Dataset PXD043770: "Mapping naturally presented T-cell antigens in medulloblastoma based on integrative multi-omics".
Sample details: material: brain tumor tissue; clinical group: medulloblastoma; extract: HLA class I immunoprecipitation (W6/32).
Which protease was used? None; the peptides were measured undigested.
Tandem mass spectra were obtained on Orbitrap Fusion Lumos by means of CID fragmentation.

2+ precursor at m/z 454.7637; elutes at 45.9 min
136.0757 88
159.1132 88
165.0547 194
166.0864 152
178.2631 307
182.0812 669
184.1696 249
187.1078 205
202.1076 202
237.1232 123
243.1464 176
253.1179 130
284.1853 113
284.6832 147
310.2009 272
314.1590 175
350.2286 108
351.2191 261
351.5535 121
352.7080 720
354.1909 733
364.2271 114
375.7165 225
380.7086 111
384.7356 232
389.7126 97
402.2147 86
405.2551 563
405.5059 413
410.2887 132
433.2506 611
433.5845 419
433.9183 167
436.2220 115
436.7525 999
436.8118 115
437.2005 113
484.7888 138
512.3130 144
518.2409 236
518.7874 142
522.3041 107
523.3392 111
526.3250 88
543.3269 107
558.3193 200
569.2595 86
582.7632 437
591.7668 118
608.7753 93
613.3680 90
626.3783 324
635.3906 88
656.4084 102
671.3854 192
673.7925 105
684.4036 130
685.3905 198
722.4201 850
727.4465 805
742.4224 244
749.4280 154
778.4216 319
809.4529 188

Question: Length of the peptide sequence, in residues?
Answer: 8 residues in total.

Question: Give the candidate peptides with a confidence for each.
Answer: VSSLRLAY
Match confidence: near certain

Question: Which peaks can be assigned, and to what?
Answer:
136.0757,immonium Y
159.1132,a2
182.0812,y1
187.1078,b2
253.1179,y2
352.7080,y6-H2O++
364.2271,b7++
522.3041,y4
543.3269,b5
635.3906,y5
656.4084,b6
722.4201,y6
727.4465,b7
809.4529,y7

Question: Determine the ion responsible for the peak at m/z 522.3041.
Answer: Ion: y4. m/z: 522.3041. Corresponds to the last 4 residues (RLAY), charge 1+.

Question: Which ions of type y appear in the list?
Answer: y1, y2, y4, y5, y6 and y7.

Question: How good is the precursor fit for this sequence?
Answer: +0.1 ppm, based on a calculated m/z of 454.7636.

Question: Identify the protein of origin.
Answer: ADP-ribosylation factor GTPase-activating protein 3 (ARFGAP3, Q9NP61), residues 272 to 279.